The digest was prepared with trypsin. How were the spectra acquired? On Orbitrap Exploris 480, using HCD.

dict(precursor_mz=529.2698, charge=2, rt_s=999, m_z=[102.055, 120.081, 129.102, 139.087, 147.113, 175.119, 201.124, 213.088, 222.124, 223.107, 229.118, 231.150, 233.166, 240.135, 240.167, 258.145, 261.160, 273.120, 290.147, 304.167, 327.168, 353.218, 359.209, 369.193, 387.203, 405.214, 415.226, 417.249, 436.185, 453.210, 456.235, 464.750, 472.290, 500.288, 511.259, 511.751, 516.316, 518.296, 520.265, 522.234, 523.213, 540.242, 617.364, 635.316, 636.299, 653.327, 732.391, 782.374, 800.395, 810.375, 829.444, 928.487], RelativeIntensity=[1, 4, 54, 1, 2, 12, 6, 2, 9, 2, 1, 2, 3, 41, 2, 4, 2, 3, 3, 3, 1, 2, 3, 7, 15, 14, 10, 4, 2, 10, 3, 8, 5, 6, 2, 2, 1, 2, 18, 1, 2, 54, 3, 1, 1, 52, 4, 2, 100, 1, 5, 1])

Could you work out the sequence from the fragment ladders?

The precursor is at m/z 529.2698, its charge is 2+, and its neutral mass is 1056.525 Da.

y series, read from the C-terminus, starting from water plus a proton (19.018):
y1 175.119: +156.101 = R
y2 290.147: +115.028 = D
y3 453.210: +163.063 = Y
y4 540.242: +87.032 = S
y5 653.327: +113.085 = L/I
y6 800.395: +147.068 = F
y7 928.487: +128.092 = K
Step from the final y ion to the whole peptide (MH+): 129.05 = E

The b-ion series, read from the N-terminus, with a start of 1.007 (one proton):
b2 258.145: +257.138 = a gap, perhaps E + K, or R + T
b3 405.214: +147.069 = F
b4 518.296: +113.082 = L/I

The assignment is EKFLSYDR, and calculation gives its mass as 1056.524 Da. The masses do not tell L from I, so that choice is not read from the ladders.

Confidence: confident, 99%
Labelled peaks:
* 175.119 = y1
* 290.147 = y2
* 453.210 = y3
* 540.242 = y4
* 653.327 = y5
* 327.168 = y5(2+)
* 800.395 = y6
* 928.487 = y7
* 464.750 = y7(2+)
* 258.145 = b2
* 405.214 = b3
* 518.296 = b4
* 273.120 = y2-NH3
* 436.185 = y3-NH3
* 522.234 = y4-H2O
* 523.213 = y4-NH3
* 635.316 = y5-H2O
* 636.299 = y5-NH3
* 456.235 = y7-NH3(2+)
* 240.135 = b2-H2O
* 387.203 = b3-H2O
* 500.288 = b4-H2O
* 102.055 = a1
* 520.265 = parent-H2O(2+)
* 201.124 = internal LS
* 233.166 = internal FL-CO
* 261.160 = internal FL
* 511.259 = internal FLSY
* 120.081 = Imm-F
Likely co-fragmented peptide: DIPDTVAQAK/2 at m/z 529.28, with y1 147.113, b2 229.118, y4 417.249, y5 516.316, y6 617.364, y7 732.391, y8 829.444